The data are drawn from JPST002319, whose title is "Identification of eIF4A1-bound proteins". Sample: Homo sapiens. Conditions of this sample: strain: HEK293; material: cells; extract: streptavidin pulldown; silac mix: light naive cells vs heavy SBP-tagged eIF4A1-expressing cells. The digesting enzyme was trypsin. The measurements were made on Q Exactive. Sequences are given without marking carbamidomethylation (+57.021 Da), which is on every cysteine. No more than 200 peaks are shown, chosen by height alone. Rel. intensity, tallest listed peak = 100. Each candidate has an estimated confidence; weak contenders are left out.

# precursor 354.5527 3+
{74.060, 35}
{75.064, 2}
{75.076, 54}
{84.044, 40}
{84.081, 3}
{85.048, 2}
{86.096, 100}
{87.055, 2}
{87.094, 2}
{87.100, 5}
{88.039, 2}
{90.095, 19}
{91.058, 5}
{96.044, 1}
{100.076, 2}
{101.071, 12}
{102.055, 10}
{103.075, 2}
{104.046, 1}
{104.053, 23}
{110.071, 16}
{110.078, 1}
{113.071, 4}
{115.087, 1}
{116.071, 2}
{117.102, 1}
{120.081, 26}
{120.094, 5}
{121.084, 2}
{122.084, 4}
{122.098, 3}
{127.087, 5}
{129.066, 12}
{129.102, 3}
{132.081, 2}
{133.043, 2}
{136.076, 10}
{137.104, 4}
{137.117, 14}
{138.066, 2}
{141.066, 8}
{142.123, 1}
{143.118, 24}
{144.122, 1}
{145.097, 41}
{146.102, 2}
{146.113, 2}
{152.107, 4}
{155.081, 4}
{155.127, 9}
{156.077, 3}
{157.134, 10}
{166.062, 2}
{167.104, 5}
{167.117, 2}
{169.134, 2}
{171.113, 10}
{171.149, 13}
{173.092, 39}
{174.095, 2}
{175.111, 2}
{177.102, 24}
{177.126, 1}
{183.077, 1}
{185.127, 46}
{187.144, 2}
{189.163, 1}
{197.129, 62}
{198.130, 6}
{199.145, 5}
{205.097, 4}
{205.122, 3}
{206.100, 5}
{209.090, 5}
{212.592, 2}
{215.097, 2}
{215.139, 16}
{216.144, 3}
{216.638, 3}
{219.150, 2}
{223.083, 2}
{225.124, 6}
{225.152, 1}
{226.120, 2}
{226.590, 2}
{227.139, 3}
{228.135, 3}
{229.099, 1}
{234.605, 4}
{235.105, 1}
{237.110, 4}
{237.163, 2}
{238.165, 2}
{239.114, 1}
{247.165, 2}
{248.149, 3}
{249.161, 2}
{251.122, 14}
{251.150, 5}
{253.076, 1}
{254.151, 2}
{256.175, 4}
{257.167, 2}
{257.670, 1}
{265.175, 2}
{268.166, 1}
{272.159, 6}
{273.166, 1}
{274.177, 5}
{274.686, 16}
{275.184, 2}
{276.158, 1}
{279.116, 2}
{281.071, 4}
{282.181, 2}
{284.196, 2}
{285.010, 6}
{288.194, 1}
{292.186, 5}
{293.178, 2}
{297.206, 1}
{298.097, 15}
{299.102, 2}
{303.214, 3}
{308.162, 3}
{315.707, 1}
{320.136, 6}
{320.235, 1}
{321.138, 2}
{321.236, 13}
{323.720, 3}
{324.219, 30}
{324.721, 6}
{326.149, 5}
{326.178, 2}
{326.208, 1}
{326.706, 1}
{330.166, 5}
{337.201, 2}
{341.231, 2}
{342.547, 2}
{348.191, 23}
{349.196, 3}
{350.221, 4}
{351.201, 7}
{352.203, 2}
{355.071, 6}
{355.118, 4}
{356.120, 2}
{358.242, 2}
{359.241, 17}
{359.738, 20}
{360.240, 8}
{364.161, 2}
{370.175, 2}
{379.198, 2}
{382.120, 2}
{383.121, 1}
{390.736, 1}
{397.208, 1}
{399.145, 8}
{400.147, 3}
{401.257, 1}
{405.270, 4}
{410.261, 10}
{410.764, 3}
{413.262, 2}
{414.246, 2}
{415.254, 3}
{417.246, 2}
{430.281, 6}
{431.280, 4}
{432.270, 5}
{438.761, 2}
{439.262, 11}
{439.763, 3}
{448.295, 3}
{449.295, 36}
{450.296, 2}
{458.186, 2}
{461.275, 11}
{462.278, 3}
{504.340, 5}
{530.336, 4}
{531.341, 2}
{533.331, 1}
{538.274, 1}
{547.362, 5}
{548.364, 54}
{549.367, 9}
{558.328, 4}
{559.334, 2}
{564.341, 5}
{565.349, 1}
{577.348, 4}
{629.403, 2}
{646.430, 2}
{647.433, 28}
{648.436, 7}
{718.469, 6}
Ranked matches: {"ELTAVVQK(+8)R(+10)": "99%"}
Modifications: a heavy SILAC label on K8 and a heavy SILAC label on R9
Bond coverage: 7 of 8
Neutral mass: 1060.636 Da
Fragment assignments: 74.060 is T immonium; 75.064 is T immonium M+1; 84.044 is E-H2O immonium; 85.048 is E-H2O immonium M+1; 86.096 is L/I immonium; 87.100 is L/I immonium M+1; 101.071 is Q immonium; 102.055 is a1; 167.117 is y1-H2O; 185.127 is y1; 215.139 is a2; 216.144 is a2 M+1; 216.638 is y3-NH3^2; 225.124 is b2-H2O; 225.152 is y3^2; 254.151 is internal TAV-H2O; 272.159 is internal TAV; 274.686 is y4^2; 275.184 is y4^2 M+1; 315.707 is y5-NH3^2; 321.236 is y2; 324.219 is y5^2; 324.721 is y5^2 M+1; 359.738 is y6^2; 360.240 is y6^2 M+1; 397.208 is b4-H2O; 401.257 is y7-H2O^2; 410.261 is y7^2; 410.764 is y7^2 M+1; 432.270 is y3-NH3; 439.262 is b8^2; 439.763 is b8^2 M+1; 449.295 is y3; 450.296 is y3 M+1; 548.364 is y4; 549.367 is y4 M+1; 647.433 is y5; 648.436 is y5 M+1; 718.469 is y6